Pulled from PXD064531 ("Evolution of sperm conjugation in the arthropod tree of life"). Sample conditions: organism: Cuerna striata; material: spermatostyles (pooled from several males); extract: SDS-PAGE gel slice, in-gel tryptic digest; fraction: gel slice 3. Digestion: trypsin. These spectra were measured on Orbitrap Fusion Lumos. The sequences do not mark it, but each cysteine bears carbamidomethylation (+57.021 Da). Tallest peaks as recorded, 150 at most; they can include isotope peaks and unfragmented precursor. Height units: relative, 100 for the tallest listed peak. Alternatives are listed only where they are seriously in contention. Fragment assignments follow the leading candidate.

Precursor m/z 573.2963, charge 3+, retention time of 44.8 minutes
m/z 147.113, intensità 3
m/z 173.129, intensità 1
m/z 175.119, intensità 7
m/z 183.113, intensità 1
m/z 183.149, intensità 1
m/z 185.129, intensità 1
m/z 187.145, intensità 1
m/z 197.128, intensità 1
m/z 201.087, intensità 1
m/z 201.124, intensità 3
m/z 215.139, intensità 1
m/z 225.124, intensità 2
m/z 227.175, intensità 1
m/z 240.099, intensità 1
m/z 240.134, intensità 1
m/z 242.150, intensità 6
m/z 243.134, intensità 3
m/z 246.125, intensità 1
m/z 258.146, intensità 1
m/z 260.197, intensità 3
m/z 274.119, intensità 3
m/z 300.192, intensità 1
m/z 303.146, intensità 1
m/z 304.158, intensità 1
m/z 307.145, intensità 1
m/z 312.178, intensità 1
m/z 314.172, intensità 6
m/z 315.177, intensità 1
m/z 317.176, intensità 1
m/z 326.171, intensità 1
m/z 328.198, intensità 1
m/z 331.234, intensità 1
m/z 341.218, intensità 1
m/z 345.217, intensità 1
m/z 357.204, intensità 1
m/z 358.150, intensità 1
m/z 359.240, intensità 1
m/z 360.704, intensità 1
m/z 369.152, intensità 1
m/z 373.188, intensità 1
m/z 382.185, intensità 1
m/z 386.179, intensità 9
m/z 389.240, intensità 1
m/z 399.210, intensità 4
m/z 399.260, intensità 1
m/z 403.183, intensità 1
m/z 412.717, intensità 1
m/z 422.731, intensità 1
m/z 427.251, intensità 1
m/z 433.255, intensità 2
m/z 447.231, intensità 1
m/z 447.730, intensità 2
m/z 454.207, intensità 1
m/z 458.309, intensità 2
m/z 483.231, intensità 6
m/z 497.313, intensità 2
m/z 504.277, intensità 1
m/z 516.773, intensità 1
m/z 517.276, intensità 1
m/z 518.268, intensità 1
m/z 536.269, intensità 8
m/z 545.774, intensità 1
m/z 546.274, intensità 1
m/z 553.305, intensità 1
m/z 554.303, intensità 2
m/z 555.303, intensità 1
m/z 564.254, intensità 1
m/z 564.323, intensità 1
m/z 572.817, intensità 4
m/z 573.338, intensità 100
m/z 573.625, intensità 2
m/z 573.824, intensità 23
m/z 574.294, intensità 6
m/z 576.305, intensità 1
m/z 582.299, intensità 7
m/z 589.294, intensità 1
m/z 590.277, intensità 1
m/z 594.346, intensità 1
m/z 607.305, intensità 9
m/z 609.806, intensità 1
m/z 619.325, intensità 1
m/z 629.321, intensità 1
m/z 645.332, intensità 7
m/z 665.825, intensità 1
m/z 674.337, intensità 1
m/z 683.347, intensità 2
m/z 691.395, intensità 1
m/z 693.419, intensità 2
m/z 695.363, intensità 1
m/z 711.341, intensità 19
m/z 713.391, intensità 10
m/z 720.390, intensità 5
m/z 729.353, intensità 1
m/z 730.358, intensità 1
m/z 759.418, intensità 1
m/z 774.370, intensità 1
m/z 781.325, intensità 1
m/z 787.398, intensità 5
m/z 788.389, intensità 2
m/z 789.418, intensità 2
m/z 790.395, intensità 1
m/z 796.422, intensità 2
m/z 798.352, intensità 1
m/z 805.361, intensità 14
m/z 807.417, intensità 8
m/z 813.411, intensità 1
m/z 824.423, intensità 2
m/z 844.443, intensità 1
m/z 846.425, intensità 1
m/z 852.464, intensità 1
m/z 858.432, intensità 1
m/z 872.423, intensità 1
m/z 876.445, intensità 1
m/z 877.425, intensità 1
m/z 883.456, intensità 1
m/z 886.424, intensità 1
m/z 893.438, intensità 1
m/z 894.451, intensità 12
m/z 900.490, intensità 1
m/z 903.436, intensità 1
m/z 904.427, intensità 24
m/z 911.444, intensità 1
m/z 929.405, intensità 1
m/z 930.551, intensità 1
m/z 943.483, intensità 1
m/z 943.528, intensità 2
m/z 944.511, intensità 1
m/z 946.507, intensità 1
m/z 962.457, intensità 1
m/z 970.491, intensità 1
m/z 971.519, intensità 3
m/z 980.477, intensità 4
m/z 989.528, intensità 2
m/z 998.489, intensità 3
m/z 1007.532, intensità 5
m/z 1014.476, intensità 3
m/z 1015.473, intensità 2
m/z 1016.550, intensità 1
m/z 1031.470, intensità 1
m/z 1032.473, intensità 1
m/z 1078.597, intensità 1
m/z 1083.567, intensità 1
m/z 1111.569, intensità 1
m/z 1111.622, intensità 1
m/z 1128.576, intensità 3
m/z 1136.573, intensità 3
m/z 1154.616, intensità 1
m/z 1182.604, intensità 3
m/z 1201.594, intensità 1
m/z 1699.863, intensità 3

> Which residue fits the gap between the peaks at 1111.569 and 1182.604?
Observed 71.035, residue mass 71.037, matched to alanine (A).

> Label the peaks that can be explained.
y1 +R 175.119, y2 +H 312.178, y3 +S 399.210, y4 +H 536.269, y5 +A 607.305, y5 2+ 304.158, y6 +L 720.390, y7 +S 807.417, y8 +S 894.451, y8 2+ 447.730, y9 +L 1007.532, y9 2+ 504.277, y10 +E 1136.573, b4 386.179, b5 +P 483.231, b6 +V 582.299, b7 +E 711.341, b8 +L 824.423, b8 2+ 412.717, b10 +SS 998.489, b11 +L 1111.569, b12 +A 1182.604, y3-NH3 382.185, y5-H2O 589.294, y5-NH3 590.277, y7-H2O 789.418, y7-NH3 790.395, y8-H2O 876.445, y8-NH3 877.425, y9-H2O 989.528, b4-NH3 369.152, b9-H2O 893.438, b9-H2O 2+ 447.231, b10-H2O 980.477, a6 554.303, a7 683.347, a10 970.491, a12 1154.616, internal LS-CO 173.129, internal LS-H2O 183.113, internal LA 185.129, internal PV 197.128, internal LS 201.124, internal EL-CO 215.139, internal EL-H2O 225.124, internal EL 243.134, internal PVE 326.171, a6 M+1 555.303

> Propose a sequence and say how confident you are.
RGGDPVELSSLAHSHR
Probability: 99%

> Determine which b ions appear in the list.
b4, b5, b6, b7, b8, b10, b11 and b12.

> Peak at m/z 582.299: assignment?
The ion b6 accounts for m/z 582.299: the first 6 residues (RGGDPV), charge 1+.

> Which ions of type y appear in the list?
y1, y2, y3, y4, y5, y6, y7, y8, y9 and y10.

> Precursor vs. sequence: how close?
We calculate m/z 573.2958, so the error is +0.9 ppm.